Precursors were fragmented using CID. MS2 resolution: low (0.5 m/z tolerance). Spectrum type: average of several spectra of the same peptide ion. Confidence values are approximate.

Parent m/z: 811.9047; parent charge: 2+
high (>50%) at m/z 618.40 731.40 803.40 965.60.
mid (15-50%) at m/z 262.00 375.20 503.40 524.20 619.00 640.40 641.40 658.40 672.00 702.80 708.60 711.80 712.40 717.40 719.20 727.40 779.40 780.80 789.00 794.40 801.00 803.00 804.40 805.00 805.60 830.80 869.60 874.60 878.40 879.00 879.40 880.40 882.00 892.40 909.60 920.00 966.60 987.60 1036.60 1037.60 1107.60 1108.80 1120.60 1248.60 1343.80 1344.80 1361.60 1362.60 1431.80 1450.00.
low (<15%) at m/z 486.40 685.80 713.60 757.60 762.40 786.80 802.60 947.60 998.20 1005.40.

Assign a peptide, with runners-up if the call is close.
#1 TVEGEAASFLDQISR (0.99)

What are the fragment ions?
262.00 y2 | 375.20 y3 | 503.40 y4 | 618.40 y5 | 619.00 y11^2 | 640.40 b7-H2O | 658.40 b7 | 711.80 y13^2 | 727.40 b8-H2O | 731.40 y6 | 803.00 prec-H2O^2 | 878.40 y7 | 892.40 b9 | 947.60 y8-H2O | 965.60 y8 | 966.60 y8 iso1 | 987.60 b10-H2O | 1005.40 b10 | 1036.60 y9 | 1107.60 y10 | 1120.60 b11 | 1248.60 b12 | 1343.80 b13-H2O | 1344.80 b13-NH3 | 1361.60 b13 | 1362.60 b13 iso1 | 1431.80 b14-NH3

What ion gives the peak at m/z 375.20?
mz=375.20; ion=y3; description=the last 3 residues (ISR), charge 1+

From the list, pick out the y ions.
y2, y3, y4, y5, y6, y7, y8, y9, y10, y11 and y13.